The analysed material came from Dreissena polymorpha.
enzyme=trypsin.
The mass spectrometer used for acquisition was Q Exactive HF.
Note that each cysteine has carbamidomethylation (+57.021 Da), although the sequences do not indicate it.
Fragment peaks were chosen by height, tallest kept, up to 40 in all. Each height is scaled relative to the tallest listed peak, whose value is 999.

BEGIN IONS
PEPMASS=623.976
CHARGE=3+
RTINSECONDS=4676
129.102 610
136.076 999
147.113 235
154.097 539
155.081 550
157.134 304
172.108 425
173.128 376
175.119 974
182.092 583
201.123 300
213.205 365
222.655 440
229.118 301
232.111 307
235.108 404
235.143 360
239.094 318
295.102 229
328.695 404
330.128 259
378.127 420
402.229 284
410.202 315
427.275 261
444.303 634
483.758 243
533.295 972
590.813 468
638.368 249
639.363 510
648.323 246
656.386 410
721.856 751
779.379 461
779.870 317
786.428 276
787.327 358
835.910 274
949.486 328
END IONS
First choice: QALDFDDVYFPDLRR - 99%
Modifications: none; Elemental formula: C85H124N22O26; Monoisotopic mass: 1868.9057 Da; Share of listed intensity explained: 71%; Bond coverage: 11 of 14; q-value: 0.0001; From protein: VWFA domain-containing protein (DPMN_110433, A0A9D4KCK5)
Assignments: imm. Y 136.076 | y1 175.119 | y8^2+ 533.295 | y11^2+ 721.856 | y3 444.303 | b2-H2O 182.092 | y5-NH3 639.363 | y9^2+ 590.813 | y12^2+ 779.379 | y3^2+ 222.655 | a2 172.108 | internal DFD 378.127 | y5 656.386 | y5^2+ 328.695 | b7-H2O 787.327 | y7-NH3 949.486 | b4-H2O 410.202 | internal LD 229.118 | internal LD-CO 201.123 | y6^2+ 402.229 | y6-NH3 786.428 | y13^2+ 835.910 | y3-NH3 427.275 | internal DDV 330.128 | y5-H2O 638.368 | y10^2+ 648.323 | y7^2+ 483.758